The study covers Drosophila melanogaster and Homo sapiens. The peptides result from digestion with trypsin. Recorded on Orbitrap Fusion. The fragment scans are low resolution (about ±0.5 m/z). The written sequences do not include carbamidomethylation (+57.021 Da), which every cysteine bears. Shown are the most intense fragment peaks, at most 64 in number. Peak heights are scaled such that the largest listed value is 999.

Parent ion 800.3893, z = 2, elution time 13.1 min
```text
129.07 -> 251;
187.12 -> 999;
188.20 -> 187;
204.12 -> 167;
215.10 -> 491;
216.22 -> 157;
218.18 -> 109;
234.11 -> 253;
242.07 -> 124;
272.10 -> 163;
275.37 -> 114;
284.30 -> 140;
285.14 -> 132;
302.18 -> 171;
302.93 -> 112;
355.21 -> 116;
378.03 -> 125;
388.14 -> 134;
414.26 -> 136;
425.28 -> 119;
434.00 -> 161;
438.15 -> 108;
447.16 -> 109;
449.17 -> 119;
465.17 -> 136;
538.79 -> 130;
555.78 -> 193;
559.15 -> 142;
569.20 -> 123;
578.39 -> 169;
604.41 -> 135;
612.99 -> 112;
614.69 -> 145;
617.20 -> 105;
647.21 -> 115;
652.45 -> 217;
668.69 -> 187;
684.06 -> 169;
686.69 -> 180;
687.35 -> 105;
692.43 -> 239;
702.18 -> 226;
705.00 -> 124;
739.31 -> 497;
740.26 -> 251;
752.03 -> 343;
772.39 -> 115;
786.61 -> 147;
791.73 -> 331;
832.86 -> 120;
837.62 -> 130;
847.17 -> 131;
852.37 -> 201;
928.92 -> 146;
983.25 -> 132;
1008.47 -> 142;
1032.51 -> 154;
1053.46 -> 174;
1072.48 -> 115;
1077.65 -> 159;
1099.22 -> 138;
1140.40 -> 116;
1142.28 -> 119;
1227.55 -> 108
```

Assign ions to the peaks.
y2 +SK = 234.11; y7 = 739.31; y8 +I = 852.37; y10 +SN = 1053.46; y11 +S = 1140.40; y12 +S = 1227.55; b2 +TL = 215.10; b3 +S = 302.18; y1-H2O = 129.07; b4-H2O = 355.21; b11-NH3 = 1032.51; a2 = 187.12; prec-H2O^2+ = 791.73; y7 isotope = 740.26

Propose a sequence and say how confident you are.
{"TLSASSSNISTTSESK": "very high"}

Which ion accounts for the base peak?
Peak m/z 187.12 -> a2: the first 2 residues (TL), charge 1+, minus CO.